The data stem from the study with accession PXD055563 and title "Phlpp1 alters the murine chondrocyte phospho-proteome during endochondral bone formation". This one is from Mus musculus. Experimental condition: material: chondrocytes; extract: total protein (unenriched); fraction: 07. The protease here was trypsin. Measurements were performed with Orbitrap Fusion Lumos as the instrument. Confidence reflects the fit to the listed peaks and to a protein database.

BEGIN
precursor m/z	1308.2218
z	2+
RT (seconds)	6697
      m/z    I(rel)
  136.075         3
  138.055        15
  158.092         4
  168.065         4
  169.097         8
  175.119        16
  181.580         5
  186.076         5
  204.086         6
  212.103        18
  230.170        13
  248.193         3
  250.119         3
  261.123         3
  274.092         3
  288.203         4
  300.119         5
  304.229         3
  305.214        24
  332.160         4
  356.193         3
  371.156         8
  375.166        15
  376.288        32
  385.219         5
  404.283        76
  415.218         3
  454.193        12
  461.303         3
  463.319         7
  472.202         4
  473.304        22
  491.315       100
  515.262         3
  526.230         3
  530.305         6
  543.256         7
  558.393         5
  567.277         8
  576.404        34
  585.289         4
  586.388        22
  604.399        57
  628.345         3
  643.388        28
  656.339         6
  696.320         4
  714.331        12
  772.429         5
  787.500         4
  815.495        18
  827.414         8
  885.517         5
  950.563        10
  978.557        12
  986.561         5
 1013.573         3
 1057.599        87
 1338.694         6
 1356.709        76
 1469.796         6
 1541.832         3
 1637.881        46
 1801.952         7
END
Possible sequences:
#1 (+304.21)-VSLPNYPAIPSDATLEIQNLR	very high, 99%
PTMs: a TMTpro tag on the N-terminus
Molecular formula: C111[13C]7H192N28[15N]2O36
Monoisotopic mass: 2614.4291 Da
Error: -0.0 ppm
Share of listed intensity explained: 86%
Backbone bonds with an ion: 15 of 20
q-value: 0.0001
From protein: Aggrecan core protein (Acan, Q61282)
Neutral mass: 2614.429 Da
Fragment assignments: 491.315 b2, 1057.599 y9, 404.283 b1, 1356.709 y12, 604.399 b3, 1637.881 y15, 576.404 a3, 376.288 a1, 643.388 y5, 305.214 tag ion, 473.304 b2-H2O, 586.388 b3-H2O, 212.103 int(PN), 815.495 b5, 175.119 y1, 375.166 int(PNY), 978.557 b6, 950.563 a6, 371.156 int(PSDA), 169.097 int(PA), 543.256 int(PNYPA), 463.319 a2, 1338.694 y12-H2O, 656.339 int(PNYPAI), 530.305 y4, 1469.796 y13, 772.429 y6, 385.219 y3-NH3, 986.561 y8, 885.517 y7, 300.119 int(PSD), 158.092 y1-NH3, 288.203 y2, 787.500 a5, 585.289 int(PSDATL), 472.202 int(PSDAT), 332.160 int(YPA), 136.075 immonium Y, 356.193 int(IQN), 415.218 int(ATLE), 261.123 int(YP)